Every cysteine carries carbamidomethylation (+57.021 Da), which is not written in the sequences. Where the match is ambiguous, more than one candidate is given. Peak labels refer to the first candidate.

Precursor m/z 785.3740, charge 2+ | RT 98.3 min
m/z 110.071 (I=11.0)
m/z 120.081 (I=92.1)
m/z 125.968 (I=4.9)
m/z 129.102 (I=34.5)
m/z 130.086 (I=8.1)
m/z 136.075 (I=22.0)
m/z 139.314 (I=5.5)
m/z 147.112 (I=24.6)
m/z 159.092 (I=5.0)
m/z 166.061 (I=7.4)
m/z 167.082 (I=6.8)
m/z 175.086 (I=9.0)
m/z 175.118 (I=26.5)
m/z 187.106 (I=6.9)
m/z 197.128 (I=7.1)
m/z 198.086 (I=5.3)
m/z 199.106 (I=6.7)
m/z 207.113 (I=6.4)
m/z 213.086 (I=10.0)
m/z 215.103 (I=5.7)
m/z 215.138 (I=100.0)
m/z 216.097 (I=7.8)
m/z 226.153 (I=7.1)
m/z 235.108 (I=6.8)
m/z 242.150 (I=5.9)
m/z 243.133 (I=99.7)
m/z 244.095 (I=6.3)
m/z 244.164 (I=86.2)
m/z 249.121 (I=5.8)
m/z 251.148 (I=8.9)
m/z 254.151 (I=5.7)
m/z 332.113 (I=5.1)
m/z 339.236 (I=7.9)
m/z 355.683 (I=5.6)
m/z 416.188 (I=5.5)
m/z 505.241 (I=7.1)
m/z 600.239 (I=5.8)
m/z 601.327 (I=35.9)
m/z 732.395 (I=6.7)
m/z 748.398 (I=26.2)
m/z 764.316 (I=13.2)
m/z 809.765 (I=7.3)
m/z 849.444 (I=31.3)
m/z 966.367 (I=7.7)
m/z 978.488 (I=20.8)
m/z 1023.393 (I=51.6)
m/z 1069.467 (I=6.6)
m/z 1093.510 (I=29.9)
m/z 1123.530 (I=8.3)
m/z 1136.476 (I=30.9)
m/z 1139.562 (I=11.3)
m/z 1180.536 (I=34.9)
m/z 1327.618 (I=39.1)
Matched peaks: 147.112: y1, 244.164: y2, 601.327: y6, 748.398: y7, 849.444: y8, 978.488: y9, 1093.510: y10, 1180.536: y11, 1327.618: y12, 243.133: b2, 129.102: y1-H2O, 130.086: y1-NH3, 226.153: y2-H2O, 215.138: a2, 197.128: int(VP), 207.113: int(FS-CO), 235.108: int(FS), 249.121: int(TF), 120.081: imm. F
Best hit: LEFSDETFGSNVPK
Certainty: near certain, 99%
Modified residues: none | Molecular formula: C70H104N16O25 | Calculated monoisotopic mass: 1568.7359 Da | Error: -1.5 ppm | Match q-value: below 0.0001 | Protein: Elongation factor G, mitochondrial (Gfm1, Q8K0D5) | Position in protein: 567-580 | Protein's organism: Mus musculus | Neutral mass: 1568.733 Da

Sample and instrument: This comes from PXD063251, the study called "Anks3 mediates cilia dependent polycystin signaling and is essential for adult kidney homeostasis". Sample source (organism): Mus musculus. Sample conditions: strain: Pkd1 flox/flox; Pax8rtTA; TetOCre; material: primary kidney cell culture; extract: anti-Anks3 immunoprecipitate, 75 kDa gel band. Protease for the digest: trypsin. Spectra from Q Exactive Plus.